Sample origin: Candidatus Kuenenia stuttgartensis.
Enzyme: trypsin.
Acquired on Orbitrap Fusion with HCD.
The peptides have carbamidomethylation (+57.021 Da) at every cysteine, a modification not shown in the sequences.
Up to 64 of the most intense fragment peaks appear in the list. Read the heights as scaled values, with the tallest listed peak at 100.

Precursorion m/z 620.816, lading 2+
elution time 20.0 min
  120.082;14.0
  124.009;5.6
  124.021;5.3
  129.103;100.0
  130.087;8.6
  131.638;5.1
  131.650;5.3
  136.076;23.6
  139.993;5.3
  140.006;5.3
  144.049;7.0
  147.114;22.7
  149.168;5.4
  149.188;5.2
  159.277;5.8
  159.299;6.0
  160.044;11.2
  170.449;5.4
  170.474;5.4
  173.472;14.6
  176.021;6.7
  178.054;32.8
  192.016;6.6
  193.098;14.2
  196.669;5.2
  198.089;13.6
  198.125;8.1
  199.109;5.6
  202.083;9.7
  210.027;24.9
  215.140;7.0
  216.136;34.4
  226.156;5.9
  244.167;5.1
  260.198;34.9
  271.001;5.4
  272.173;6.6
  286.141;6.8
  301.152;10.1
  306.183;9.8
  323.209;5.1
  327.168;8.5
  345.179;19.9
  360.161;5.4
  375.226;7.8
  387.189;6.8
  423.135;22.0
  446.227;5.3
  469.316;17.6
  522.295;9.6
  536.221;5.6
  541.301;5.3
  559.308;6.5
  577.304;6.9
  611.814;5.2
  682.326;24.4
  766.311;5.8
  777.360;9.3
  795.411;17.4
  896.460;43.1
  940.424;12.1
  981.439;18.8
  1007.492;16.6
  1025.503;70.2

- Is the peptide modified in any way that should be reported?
  Negative.

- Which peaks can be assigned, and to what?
  120.08  Imm-F
129.10  y1-H2O
130.09  y1-NH3
147.11  y1
198.13  b2-H2O
199.11  b2-NH3
215.14  int TI
216.14  b2
260.20  y2
327.17  b3-H2O
345.18  b3
375.23  y3
423.14  int CFD
446.23  b4
522.30  y4
536.22  int ICFD
541.30  b5-H2O
559.31  b5
577.30  y9²⁺
611.81  prec-H2O²⁺
682.33  y5
795.41  y6
896.46  y7
981.44  b8
1007.49  y8-H2O
1025.50  y8

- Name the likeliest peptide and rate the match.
  SKETICFDIK
ID confidence: almost certain, 99%